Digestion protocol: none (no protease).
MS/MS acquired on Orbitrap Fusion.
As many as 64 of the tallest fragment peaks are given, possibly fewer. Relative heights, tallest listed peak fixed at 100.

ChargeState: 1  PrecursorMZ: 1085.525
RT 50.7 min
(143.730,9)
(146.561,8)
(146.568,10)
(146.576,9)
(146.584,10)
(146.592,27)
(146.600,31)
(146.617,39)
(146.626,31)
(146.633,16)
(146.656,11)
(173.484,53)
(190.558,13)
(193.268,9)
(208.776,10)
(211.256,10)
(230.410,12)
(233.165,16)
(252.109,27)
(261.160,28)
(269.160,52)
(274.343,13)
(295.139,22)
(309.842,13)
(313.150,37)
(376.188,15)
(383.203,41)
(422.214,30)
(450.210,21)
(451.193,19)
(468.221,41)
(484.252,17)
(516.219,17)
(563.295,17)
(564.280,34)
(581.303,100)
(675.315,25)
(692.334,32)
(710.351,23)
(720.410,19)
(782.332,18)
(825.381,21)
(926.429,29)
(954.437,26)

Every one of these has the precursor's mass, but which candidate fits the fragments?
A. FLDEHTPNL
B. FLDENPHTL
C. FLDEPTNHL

Select C (FLDEPTNHL).

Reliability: 0.99
Annotation: 581.30 is y5+ | 269.16 is y2+ | 383.20 is y3+ | 313.15 is PTN internal | 564.28 is y5-NH3+ | 692.33 is y6-H2O+ | 926.43 is a8+ | 261.16 is b2+ | 954.44 is b8+ | 710.35 is y6+ | 295.14 is PTN-H2O internal | 825.38 is y7+ | 450.21 is PTNH internal | 484.25 is y4+ | 563.30 is y5-H2O+ | 233.17 is a2+ | 376.19 is b3+